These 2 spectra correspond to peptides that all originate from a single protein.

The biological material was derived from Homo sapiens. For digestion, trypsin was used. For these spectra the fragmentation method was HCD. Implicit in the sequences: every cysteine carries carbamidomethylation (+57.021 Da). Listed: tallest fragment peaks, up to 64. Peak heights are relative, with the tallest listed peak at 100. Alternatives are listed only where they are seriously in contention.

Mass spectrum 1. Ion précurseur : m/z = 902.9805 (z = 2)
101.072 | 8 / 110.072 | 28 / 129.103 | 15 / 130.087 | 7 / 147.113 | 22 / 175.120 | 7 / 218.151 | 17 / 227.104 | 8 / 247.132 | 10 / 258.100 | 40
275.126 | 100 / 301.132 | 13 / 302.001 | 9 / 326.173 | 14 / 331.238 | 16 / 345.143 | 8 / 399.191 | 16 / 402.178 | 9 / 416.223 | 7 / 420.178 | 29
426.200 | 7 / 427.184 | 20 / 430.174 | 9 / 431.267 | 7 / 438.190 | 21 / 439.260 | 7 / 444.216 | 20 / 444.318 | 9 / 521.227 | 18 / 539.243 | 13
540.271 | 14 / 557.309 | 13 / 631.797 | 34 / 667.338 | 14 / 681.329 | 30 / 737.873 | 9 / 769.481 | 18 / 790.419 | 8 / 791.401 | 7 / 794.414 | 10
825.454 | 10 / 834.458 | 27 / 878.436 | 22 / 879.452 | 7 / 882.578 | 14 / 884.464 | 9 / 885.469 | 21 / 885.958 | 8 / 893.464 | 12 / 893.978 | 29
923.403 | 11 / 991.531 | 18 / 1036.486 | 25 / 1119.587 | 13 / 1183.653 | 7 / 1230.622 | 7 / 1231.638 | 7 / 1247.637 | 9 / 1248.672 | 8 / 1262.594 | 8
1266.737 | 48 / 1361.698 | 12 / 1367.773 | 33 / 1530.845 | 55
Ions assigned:
mz,ion
147.113,y1
218.151,y2
331.238,y3
444.318,y4
769.481,y7
882.578,y8
1266.737,y12
1367.773,y13
1530.845,y14
834.458,y15^2
275.126,b2
438.190,b3
539.243,b4
923.403,b8
1036.486,b9
1262.594,b11
631.797,b11^2
681.329,b12^2
737.873,b13^2
794.414,b14^2
129.103,y1-18
130.087,y1-17
825.454,y15-18^2
420.178,b3-18
521.227,b4-18
247.132,a2
893.978,parent-18^2
227.104,int PE
301.132,int HY
326.173,int DLP
402.178,int HYT
110.072,imm. H
Best hit: HHYTPTADLPEVLLAK
Confidence: 0.99
Not ruled out: none

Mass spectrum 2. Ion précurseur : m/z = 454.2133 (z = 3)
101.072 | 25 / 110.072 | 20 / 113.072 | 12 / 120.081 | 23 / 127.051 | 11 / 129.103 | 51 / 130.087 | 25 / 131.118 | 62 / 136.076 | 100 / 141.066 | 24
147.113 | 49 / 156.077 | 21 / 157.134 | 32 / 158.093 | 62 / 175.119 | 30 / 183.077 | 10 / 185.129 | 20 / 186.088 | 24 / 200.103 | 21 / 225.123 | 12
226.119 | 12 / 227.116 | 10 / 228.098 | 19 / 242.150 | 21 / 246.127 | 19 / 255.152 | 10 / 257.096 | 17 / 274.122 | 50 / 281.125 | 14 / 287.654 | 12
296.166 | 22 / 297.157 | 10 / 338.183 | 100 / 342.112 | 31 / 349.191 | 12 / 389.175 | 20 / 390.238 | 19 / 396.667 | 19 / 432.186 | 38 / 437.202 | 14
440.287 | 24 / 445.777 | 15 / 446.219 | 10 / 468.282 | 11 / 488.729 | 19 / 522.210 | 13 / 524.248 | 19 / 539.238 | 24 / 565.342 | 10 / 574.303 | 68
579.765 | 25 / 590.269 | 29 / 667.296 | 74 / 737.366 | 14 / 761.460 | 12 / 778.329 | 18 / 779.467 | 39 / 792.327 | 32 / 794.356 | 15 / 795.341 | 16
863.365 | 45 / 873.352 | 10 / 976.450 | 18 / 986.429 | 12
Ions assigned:
mz,ion
175.119,y1
338.183,y2
590.269,y4
792.327,y6
396.667,y6^2
863.365,y7
432.186,y7^2
976.450,y8
488.729,y8^2
524.248,y9^2
186.088,b2
579.765,y10-17^2
158.093,a2
101.072,imm. Q
110.072,imm. H
136.076,imm. Y
Best hit: NAQALASDHDYR
Confidence: 0.99
Not ruled out: none
Probably co-isolated: KPELPPVK [z=2] - y1 147.113, y4 440.287, b4 468.282, b7 761.460, y7 779.467

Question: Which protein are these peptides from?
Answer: Nebulin-related-anchoring protein (NRAP, Q86VF7).